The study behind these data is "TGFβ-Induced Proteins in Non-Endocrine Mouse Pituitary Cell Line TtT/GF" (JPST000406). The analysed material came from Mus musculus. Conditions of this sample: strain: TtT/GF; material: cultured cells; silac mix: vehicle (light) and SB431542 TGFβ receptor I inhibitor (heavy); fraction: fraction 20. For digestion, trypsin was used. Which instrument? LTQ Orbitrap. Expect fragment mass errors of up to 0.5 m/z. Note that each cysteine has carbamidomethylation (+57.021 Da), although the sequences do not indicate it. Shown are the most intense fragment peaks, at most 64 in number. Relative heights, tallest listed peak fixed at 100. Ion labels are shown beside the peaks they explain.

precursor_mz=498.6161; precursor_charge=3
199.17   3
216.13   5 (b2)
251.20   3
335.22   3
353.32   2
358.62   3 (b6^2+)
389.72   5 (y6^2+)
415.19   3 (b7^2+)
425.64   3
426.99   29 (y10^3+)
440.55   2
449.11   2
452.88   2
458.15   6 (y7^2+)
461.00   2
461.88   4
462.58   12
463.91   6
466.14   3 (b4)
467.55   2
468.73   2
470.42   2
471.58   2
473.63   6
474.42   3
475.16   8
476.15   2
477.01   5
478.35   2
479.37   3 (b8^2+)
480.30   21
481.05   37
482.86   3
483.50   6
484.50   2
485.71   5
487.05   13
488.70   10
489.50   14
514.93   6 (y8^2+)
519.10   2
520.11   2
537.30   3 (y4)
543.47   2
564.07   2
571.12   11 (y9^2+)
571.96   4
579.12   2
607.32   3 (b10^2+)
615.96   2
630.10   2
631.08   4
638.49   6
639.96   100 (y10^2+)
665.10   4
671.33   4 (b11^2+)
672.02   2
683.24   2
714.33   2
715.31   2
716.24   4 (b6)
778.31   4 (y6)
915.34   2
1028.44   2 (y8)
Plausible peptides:
* SQHLLHLQQQQK[+6.0201]: very high
Mods: a heavy SILAC label on K12
Share of listed intensity explained: 46%
Cleavages seen: 9 of 11
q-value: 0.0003
From protein: mRNA decay activator protein ZFP36L2 (Zfp36l2, P23949)
Protein's organism: Mus musculus
Neutral mass: 1492.826 Da
Order not fixed by the main ion series: S1-Q2